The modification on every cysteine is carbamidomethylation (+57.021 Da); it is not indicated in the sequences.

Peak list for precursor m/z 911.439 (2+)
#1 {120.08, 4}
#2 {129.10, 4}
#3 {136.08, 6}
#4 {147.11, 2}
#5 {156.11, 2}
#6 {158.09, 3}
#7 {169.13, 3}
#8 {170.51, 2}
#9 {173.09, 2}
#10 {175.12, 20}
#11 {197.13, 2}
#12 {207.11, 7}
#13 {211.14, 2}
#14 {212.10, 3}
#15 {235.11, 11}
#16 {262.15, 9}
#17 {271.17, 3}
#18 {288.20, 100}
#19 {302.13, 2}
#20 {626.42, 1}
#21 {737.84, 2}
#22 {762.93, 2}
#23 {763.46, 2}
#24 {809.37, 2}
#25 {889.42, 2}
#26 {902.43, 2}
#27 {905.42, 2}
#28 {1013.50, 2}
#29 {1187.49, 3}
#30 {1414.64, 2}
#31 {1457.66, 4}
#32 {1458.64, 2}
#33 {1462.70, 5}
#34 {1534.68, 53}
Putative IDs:
#1 AYLPVNESFGFTADLR with a sodium ion in place of a proton (+21.982 Da); the site is not settled (tentative)
Fragment assignments: 120.08 is Imm-F, 136.08 is Imm-Y, 158.09 is y1-NH3, 169.13 is int(PV-CO), 173.09 is int(TA), 175.12 is y1, 197.13 is int(PV), 207.11 is a2, 211.14 is int(LP), 235.11 is b2, 271.17 is y2-NH3, 288.20 is y2, 737.84 is y13++, 809.37 is b7, 902.43 is precursor-H2O++, 1013.50 is y9, 1457.66 is y13-NH3, 1534.68 is b14

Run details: Sampled organism(s): Mus musculus. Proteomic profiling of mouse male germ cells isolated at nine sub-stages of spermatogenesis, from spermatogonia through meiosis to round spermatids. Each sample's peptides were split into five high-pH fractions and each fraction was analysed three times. Sample details: material: male germ cells; fraction: fraction 3. The protein sample was treated with trypsin for digestion. Spectra from Q Exactive HF, fragmentation method HCD.